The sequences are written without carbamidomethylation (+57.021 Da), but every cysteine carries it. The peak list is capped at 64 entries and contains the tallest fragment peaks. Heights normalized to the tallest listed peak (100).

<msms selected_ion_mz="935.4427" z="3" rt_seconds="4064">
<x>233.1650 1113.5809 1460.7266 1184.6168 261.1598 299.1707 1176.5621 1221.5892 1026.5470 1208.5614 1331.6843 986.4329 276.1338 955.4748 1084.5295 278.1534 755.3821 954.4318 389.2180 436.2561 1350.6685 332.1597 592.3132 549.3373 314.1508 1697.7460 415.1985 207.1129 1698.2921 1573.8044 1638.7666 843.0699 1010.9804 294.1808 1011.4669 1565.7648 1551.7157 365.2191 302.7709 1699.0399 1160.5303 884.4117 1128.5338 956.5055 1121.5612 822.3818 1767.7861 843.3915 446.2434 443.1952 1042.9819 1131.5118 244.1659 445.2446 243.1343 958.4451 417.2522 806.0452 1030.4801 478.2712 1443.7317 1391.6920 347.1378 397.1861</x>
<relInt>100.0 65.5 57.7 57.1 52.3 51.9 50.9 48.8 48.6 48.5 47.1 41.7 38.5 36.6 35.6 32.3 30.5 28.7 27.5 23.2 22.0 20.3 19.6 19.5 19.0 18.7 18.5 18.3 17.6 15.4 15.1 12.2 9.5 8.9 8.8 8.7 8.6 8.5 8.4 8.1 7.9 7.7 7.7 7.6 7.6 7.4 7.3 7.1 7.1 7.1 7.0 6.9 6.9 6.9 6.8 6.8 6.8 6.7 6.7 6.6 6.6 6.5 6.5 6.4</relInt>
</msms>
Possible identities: {"LFQPSFLGM[Oxidation]ESCGIHETVYNSIMK": 0.99}
Modifications: oxidation on M9; Chemical formula: C124H190N30O38S3; Mass error: +1.5 ppm; Matched intensity: 45%; Bond coverage: 15 of 23; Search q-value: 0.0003; Neutral mass: 2803.306 Da; Order not fixed by the main ion series: L1-F2, P4-F6, G8-M9, G13-I14, T17-V18, S21-I22, M23-K24
Labelled peaks:
- a2, 233.1650
- b2, 261.1598
- y10, 1221.5892
- y21^2+, 1208.5614
- y17^2+, 986.4329
- y8, 955.4748
- y9, 1084.5295
- y2, 278.1534
- y6, 755.3821
- y17-CH4SO^2+, 954.4318
- b3, 389.2180
- internal-PSF, 332.1597
- y5, 592.3132
- internal-PSF-H2O, 314.1508
- y14, 1638.7666
- y18-CH4SO^2+, 1010.9804
- y13, 1551.7157
- y15^2+, 884.4117
- y15, 1767.7861
- y18^2+, 1042.9819
- internal-PSFL, 445.2446
- y4, 478.2712
- y12, 1391.6920

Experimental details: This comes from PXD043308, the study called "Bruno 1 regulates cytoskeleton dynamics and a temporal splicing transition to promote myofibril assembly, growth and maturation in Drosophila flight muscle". The sample was sourced from Drosophila melanogaster. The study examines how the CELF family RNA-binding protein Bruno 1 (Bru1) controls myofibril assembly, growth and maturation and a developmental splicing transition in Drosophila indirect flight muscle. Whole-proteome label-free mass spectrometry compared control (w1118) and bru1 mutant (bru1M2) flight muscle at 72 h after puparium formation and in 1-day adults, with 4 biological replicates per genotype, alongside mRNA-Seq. Experimental condition: material: flight muscle. The digestion used trypsin. Fragmentation was carried out by HCD, with Q Exactive HF as the instrument.